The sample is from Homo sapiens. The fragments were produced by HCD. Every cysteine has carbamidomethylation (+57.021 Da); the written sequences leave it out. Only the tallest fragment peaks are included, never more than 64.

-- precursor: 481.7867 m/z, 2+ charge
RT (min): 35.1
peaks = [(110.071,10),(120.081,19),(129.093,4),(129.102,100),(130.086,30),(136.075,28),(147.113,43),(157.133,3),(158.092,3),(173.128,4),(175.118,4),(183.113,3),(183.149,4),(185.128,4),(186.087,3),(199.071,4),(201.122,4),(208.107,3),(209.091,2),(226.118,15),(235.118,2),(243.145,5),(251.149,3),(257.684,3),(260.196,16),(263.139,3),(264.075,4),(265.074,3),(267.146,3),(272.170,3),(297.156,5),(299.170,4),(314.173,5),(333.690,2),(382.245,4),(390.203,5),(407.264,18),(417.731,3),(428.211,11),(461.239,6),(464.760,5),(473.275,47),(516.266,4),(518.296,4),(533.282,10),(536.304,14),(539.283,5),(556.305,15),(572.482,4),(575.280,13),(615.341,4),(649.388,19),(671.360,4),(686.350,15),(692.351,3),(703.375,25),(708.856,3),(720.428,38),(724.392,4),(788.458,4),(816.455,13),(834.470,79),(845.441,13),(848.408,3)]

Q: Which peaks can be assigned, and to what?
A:
m/z 147.113: y1
m/z 260.196: y2
m/z 407.264: y3
m/z 536.304: y4
m/z 649.388: y5
m/z 720.428: y6
m/z 834.470: y7
m/z 243.145: b2
m/z 556.305: b5
m/z 703.375: b6
m/z 816.455: b7
m/z 129.102: y1-H2O
m/z 130.086: y1-NH3
m/z 518.296: y4-H2O
m/z 226.118: b2-NH3
m/z 297.156: b3-NH3
m/z 539.283: b5-NH3
m/z 686.350: b6-NH3
m/z 473.275: p-NH3^2+
m/z 157.133: internal AL-CO
m/z 158.092: internal NA-CO
m/z 185.128: internal AL
m/z 186.087: internal NA
m/z 299.170: internal NAL
m/z 314.173: internal ALE
m/z 390.203: internal LEF
m/z 428.211: internal NALE
m/z 461.239: internal ALEF
m/z 120.081: Imm-F

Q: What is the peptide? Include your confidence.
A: KNALEFIK
Certainty: 99%